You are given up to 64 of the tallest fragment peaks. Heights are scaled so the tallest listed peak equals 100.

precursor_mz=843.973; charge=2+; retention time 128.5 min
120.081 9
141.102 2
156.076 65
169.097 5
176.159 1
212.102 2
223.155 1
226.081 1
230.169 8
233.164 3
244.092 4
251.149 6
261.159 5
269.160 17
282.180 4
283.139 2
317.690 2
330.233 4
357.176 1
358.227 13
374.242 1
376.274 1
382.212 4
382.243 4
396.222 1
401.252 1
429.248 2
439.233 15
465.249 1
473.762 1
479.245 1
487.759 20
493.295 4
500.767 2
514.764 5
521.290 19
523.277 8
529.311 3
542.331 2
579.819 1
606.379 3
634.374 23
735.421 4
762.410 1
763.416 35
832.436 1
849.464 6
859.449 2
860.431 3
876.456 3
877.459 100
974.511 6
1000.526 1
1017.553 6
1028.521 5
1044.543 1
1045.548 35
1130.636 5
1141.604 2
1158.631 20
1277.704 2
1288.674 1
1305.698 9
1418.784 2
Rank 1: [+229.1629]-QYLENPALFLLH 0.99
Mods: a TMT 6/10/11-plex tag on the N-terminus
Elemental formula: C78[13C]4H124N17[15N]O20
Calculated mass: 1685.9344 Da
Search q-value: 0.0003
Protein match: Dihydrolipoamide acetyltransferase component of pyruvate dehydrogenase complex (Dbct, Q9VXY3)
Ions assigned:
mz,ion
120.081,imm. F
141.102,internal-PA-CO
156.076,y1
169.097,internal-PA
212.102,internal-NP
226.081,internal-EN-H2O
230.169,cleaved tag
233.164,internal-LF-CO
244.092,internal-EN
251.149,y2-H2O
261.159,internal-LF
269.160,y2
282.180,internal-PAL
283.139,internal-NPA
330.233,a1
357.176,internal-LEN
358.227,b1
374.242,internal-LFL
382.243,y3
396.222,internal-NPAL
429.248,internal-PALF
493.295,a2
521.290,b2
529.311,y4
542.331,internal-PALFL
606.379,a3
634.374,b3
735.421,a4
763.416,b4
849.464,a5
859.449,b5-H2O
860.431,b5-NH3
877.459,b5
974.511,b6
1017.553,a7
1028.521,b7-NH3
1045.548,b7
1130.636,a8
1141.604,b8-NH3
1158.631,b8
1277.704,a9
1288.674,b9-NH3
1305.698,b9
1418.784,b10

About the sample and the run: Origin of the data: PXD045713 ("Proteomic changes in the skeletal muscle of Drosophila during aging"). The biological source of the sample is Drosophila melanogaster. Digested with trypsin. Instrument = Orbitrap Fusion; fragmentation = HCD.